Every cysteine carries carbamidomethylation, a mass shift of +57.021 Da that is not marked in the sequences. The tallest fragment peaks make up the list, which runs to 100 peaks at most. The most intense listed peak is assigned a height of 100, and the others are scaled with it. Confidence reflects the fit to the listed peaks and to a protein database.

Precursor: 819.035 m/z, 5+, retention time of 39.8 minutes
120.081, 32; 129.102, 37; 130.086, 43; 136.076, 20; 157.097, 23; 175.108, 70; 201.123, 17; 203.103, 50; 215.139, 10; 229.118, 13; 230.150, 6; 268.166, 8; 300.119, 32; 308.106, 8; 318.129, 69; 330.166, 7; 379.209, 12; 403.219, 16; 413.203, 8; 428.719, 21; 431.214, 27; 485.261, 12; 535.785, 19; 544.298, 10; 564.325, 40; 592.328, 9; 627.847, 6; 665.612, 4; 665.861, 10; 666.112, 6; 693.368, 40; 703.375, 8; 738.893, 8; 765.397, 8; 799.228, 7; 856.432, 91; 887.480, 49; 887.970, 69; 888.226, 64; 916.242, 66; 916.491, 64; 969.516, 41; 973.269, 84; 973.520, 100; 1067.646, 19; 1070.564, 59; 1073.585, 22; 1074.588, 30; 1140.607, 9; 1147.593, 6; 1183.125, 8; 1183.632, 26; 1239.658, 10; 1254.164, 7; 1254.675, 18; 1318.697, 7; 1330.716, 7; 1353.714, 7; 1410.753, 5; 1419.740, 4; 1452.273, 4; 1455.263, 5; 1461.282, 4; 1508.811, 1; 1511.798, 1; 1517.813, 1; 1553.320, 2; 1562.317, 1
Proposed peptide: TTDLLTDWEKTKPVTGNLRPEEALQALTIYEGKFGR
Probability correct: 90%
PTMs: none; Calculated mass: 4090.1375 Da; Backbone bonds with an ion: 14 of 35; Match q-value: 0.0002; Source protein: Cytoplasmic dynein 1 heavy chain 1 (DYNC1H1, Q14204); Order taken from the database: T6-P13, V14-Q25, G32-K33, F34-R36
Fragment ions:
| m/z | ion |
|---|---|
| 120.081 | imm. F |
| 136.076 | imm. Y |
| 175.108 | a2+ |
| 201.123 | VT internal |
| 203.103 | b2+ |
| 215.139 | LT internal |
| 229.118 | DL internal |
| 230.150 | KT internal |
| 300.119 | b3-H2O+ |
| 318.129 | b3+ |
| 330.166 | TDL internal |
| 379.209 | y3+ |
| 403.219 | a4+ |
| 413.203 | b4-H2O+ |
| 428.719 | y7++ |
| 431.214 | b4+ |
| 485.261 | y8++ |
| 535.785 | y9++ |
| 544.298 | b5+ |
| 564.325 | y5+ |
| 592.328 | y10++ |
| 627.847 | y11++ |
| 693.368 | y6+ |
| 765.397 | b13++ |
| 856.432 | y7+ |
| 969.516 | y8+ |
| 1070.564 | y9+ |
| 1254.675 | y11+ |
| 1330.716 | y35+++ |
| 1553.320 | b28-NH3++ |

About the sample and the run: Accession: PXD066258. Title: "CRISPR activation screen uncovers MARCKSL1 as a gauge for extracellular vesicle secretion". Sampled organism(s): Homo sapiens. The sample was digested using trypsin. Acquired with HCD fragmentation.